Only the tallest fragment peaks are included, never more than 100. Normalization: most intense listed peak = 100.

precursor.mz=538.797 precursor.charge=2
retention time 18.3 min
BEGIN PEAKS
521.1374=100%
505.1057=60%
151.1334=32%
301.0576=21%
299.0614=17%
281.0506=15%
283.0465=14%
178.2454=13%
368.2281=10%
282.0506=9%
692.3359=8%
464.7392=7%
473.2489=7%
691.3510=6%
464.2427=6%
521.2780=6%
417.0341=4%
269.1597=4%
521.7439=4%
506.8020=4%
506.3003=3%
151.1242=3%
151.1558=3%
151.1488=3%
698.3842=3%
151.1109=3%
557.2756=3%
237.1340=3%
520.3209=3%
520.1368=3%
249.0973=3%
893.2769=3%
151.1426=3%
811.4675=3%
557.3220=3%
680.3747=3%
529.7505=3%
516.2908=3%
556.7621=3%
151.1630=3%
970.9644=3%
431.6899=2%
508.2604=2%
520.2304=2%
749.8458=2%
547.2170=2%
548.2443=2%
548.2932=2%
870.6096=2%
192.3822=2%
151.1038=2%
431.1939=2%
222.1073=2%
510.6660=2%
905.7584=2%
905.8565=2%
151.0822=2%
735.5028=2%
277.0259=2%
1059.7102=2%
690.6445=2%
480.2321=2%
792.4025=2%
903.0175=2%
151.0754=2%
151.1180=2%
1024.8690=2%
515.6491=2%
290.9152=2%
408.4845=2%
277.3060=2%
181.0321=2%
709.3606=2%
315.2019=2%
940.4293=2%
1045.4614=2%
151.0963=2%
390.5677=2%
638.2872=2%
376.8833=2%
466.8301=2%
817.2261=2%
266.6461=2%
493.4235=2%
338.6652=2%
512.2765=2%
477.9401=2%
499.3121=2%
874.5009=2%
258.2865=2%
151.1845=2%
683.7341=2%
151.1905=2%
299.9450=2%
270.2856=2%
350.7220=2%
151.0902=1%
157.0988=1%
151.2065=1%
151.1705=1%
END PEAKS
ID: QHIKSDVHL
Est. probability: 0.90
PTMs: none
Theoretical neutral mass: 1075.5774 Da
Share of listed intensity explained: 12%
Bond coverage: 5 of 8
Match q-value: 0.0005
Species: Homo sapiens
Neutral mass: 1075.579 Da
Residues the ladder does not order: Q1-H2, K4-D6
Peak labels:
- b2-NH3, 249.0973
- y2, 269.1597
- y3, 368.2281
- b8-H2O^2, 464.2427
- b8-NH3^2, 464.7392
- b8^2, 473.2489
- y6-H2O, 680.3747
- b6-H2O, 691.3510
- b6-NH3, 692.3359
- y6, 698.3842
- b6, 709.3606
- y7, 811.4675

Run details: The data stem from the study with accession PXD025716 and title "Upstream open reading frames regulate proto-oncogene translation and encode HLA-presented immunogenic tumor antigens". Derived from Homo sapiens. The sample: material: CD34-enriched hematopoietic progenitor cells from mobilized blood; clinical group: benign (no hematological malignancy); extract: HLA class I peptides (W6/32 immunoaffinity); method: nano-LC-MS/MS, Orbitrap Fusion Lumos, CID, positive. Sample preparation did not include digestion with a protease. Acquired with CID fragmentation.